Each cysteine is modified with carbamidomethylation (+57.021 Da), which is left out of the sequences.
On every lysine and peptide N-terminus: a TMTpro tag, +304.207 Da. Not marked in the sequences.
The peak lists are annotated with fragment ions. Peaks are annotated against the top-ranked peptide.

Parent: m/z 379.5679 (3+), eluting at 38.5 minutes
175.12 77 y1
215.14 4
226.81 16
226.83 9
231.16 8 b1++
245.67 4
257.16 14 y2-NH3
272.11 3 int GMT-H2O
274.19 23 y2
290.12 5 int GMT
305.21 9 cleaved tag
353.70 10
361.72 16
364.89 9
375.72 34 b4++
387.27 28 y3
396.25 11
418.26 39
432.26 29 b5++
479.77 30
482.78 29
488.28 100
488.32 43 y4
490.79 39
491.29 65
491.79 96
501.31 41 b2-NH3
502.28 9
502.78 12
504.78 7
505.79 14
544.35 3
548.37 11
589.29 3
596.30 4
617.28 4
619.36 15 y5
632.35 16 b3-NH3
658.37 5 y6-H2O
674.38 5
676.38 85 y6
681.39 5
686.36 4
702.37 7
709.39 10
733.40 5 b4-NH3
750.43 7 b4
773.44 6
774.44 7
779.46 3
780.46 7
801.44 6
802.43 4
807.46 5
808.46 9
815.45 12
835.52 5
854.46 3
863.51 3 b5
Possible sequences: {"RGMTIVR": "very high"}
Theoretical neutral mass: 1135.6820 Da
Explained intensity: 41%
Bond coverage: 6 of 6
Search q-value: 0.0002
Source protein: Uncharacterized protein (Bd2386, Q6MKK2)
Neutral mass: 1135.682 Da

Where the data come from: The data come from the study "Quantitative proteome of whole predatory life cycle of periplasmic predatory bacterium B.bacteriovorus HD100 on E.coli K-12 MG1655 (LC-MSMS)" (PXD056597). organism=Bdellovibrio bacteriovorus HD100. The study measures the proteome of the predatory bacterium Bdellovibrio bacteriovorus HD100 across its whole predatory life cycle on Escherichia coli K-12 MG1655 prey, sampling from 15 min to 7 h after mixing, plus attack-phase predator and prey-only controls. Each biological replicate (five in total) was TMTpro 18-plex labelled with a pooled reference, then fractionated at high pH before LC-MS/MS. The sample: strain: HD100 and K-12 MG1655; material: cell pellet; genotype: wild type; medium: Ca/HEPES buffer. The protease here was trypsin. Which instrument? Orbitrap Fusion Lumos.